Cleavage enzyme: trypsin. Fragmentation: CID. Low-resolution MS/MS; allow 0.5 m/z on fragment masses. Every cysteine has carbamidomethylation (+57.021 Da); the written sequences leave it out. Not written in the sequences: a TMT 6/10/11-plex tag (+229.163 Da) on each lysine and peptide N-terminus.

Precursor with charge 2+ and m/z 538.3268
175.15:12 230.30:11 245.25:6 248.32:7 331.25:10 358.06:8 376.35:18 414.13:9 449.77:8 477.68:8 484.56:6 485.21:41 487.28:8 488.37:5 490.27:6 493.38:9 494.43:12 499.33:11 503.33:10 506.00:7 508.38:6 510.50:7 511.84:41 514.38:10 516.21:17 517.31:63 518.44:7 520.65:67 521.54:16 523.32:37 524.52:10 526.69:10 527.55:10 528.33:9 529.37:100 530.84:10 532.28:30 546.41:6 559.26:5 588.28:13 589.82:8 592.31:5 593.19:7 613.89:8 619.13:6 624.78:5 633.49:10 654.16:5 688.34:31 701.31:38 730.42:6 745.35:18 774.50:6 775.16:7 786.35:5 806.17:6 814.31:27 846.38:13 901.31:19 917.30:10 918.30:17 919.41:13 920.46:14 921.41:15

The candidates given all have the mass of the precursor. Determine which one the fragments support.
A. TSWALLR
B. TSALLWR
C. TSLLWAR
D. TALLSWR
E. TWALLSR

E = TWALLSR. The b and y ions that match come to 4 for A, 4 for B, 5 for C, 4 for D and 10 for E.

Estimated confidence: almost certain
Matched peaks: 175.15 [y1+] | 331.25 [b1+] | 358.06 [y3-NH3+] | 499.33 [b2-H2O+] | 517.31 [b2+] | 518.44 [b2+ M+1] | 529.37 [prec-H2O++] | 559.26 [y5+] | 588.28 [b3+] | 701.31 [b4+] | 745.35 [y6+] | 786.35 [a5+] | 814.31 [b5+] | 901.31 [b6+]